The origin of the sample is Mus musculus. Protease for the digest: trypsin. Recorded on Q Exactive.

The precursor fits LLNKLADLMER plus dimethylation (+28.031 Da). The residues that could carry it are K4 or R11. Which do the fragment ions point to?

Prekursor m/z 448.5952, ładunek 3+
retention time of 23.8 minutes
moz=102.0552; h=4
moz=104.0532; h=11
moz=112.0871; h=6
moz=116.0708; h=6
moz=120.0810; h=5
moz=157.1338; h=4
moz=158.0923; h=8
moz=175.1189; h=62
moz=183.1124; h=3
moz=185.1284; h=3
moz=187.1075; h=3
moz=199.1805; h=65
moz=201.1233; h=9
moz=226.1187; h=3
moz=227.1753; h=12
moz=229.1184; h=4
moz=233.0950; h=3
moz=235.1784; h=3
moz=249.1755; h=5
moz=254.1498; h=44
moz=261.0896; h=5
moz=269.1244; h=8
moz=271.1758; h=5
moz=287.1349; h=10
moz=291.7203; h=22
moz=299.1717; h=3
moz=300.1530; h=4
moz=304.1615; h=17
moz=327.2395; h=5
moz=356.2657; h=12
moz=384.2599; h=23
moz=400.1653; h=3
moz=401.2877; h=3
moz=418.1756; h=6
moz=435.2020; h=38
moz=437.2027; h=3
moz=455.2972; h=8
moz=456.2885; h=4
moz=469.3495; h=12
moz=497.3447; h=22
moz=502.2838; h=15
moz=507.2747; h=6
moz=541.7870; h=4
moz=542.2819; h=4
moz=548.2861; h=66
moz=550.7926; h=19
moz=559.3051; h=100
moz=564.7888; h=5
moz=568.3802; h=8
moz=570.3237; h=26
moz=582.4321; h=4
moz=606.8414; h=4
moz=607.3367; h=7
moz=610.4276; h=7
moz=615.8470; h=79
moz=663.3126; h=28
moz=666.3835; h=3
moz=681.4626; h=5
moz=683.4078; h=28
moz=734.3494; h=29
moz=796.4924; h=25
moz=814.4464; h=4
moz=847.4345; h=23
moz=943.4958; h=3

The modification is on K4: LLNK[+28.0313]LADLMER. Placement on K4 fits y(1) at 175.1189, y(3) at 435.2020 and y(4) at 548.2861; placement on R11 does not.

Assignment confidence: fairly high
Identified fragments: 175.1189 = y(1); 304.1615 = y(2); 435.2020 = y(3); 548.2861 = y(4); 663.3126 = y(5); 734.3494 = y(6); 847.4345 = y(7); 502.2838 = y(8)²⁺; 559.3051 = y(9)²⁺; 615.8470 = y(10)²⁺; 227.1753 = b(2); 497.3447 = b(4); 249.1755 = b(4)²⁺; 610.4276 = b(5); 681.4626 = b(6); 796.4924 = b(7); 158.0923 = y(1)-NH3; 287.1349 = y(2)-NH3; 418.1756 = y(3)-NH3; 550.7926 = y(9)-NH3²⁺; 606.8414 = y(10)-H2O²⁺; 607.3367 = y(10)-NH3²⁺; 199.1805 = a(2); 469.3495 = a(4); 582.4321 = a(5); 157.1338 = int LA-CO; 185.1284 = int LA; 201.1233 = int DL-CO; 229.1184 = int DL; 233.0950 = int ME-CO; 261.0896 = int ME; 271.1758 = int NK[+28.0313]; 300.1530 = int LAD; 384.2599 = int LNK[+28.0313]; 455.2972 = int NK[+28.0313]LA; 102.0552 = E immonium; 104.0532 = M immonium; 112.0871 = R-NH3 immonium